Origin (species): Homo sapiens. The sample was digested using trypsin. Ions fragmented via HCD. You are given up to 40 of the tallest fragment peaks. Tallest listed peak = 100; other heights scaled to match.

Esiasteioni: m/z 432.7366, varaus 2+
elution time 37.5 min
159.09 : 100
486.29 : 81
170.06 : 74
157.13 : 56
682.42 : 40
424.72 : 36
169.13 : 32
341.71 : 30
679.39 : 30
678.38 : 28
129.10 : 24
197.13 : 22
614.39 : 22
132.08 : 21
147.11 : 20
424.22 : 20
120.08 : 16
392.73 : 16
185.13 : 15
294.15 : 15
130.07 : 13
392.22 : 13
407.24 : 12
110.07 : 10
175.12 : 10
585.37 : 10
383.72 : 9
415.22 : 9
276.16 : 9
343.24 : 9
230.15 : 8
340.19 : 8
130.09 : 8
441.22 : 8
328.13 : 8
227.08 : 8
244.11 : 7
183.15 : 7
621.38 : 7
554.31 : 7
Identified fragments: 147.11 = y1+, 294.15 = y2+, 407.24 = y3+, 678.38 = y6+, 244.11 = b2+, 129.10 = y1-H2O+, 130.09 = y1-NH3+, 230.15 = y2-CH4SO+, 343.24 = y3-CH4SO+, 614.39 = y6-CH4SO+, 424.22 = precursor-NH3++, 159.09 = imm W
Rank 1: WGTLLM[+15.9949]K (secure)
Modified residues: oxidation on M6 | Chemical formula: C40H65N9O10S | Calculated mass: 863.4575 Da | Mass error: +1.3 ppm | Intensity explained: 31% | Protein match: Anoctamin-10 (ANO10, Q9NW15) | Precursor neutral mass: 863.459 Da | Order not fixed by the main ion series: T3-L4